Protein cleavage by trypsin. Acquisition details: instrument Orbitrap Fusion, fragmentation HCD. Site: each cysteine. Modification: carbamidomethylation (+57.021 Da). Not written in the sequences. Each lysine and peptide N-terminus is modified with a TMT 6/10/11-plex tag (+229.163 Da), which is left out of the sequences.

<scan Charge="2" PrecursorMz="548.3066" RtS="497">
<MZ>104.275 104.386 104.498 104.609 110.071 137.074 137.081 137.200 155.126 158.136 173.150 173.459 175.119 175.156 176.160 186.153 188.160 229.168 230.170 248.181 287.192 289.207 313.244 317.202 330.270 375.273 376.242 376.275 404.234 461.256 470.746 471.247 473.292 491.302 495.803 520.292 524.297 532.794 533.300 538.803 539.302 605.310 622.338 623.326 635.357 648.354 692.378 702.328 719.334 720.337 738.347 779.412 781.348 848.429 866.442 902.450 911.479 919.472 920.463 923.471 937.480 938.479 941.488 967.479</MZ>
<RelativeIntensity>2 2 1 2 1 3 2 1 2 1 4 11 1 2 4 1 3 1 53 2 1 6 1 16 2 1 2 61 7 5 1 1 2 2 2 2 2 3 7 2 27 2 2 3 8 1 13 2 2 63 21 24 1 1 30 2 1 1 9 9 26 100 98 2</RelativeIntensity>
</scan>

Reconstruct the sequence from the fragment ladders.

Precursor m/z 548.3066 at 2+ works out to 1094.599 Da neutral mass.

From the C-terminus, the y series, with water plus one proton (19.018) as its origin:
y1 376.275: +357.257 = K(+229.16)
y2 491.302: +115.027 = D
y4 635.357: +144.055 = maybe G + S; order not shown
y5 692.378: +57.021 = G
y6 779.412: +87.034 = S
The whole peptide (MH+) lies 316.19 above the last y ion, matching S with the terminal +229.16

Stepping through the b ions from the N-terminus, beginning from a proton (1.007):
b1 317.202: +316.195 = S with the terminal +229.16
b2 404.234: +87.032 = S
b3 461.256: +57.022 = G
b5 605.310: +144.054 = maybe G + S; order not shown
b6 720.337: +115.027 = D
MH+ minus water minus the last b ion: 357.26 = K(+229.16)

Together the steps give SSG<gap 144.054>DK, with each open stretch written as its mass.

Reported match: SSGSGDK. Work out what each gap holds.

- SG: calculated 144.053, observed 144.054
The peptide's calculated mass is 1094.597 Da.

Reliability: 0.98
Fragment assignments: 230.170 is tag ion; 289.207 is a1; 317.202 is b1; 376.242 is a2; 376.275 is y1; 404.234 is b2; 461.256 is b3; 473.292 is y2-H2O; 491.302 is y2; 539.302 is prec-H2O++; 605.310 is b5; 635.357 is y4; 692.378 is y5; 702.328 is b6-H2O; 720.337 is b6; 779.412 is y6